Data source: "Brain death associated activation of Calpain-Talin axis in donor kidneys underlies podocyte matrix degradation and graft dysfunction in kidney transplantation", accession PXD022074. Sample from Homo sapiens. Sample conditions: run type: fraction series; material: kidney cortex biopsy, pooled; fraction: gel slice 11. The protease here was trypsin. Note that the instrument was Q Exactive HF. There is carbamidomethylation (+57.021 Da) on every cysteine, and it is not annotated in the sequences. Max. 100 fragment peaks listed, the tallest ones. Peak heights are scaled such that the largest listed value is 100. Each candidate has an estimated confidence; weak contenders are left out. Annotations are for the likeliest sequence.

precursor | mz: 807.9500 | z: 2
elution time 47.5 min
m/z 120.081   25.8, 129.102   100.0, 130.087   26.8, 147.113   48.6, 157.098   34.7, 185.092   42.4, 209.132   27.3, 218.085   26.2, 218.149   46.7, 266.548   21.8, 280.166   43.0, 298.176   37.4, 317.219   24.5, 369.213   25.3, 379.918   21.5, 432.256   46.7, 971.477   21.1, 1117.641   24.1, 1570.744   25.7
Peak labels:
147.11 → y1+
218.15 → y2+
317.22 → y3+
1117.64 → y10+
185.09 → b2+
298.18 → b3+
369.21 → b4+
129.10 → y1-H2O+
130.09 → y1-NH3+
280.17 → b3-H2O+
157.10 → a2+
First choice: (+26)-ASLAETDKITLEVAK (prob. 0.85)
Mods: an acetaldehyde adduct on the N-terminus
Monoisotopic mass: 1613.8876 Da
Precursor mass error: -1.3 ppm
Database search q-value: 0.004
Protein: V-type proton ATPase catalytic subunit A (ATP6V1A, P38606)
Protein positions: 499-513
Taxon: Homo sapiens
Neutral mass: 1613.885 Da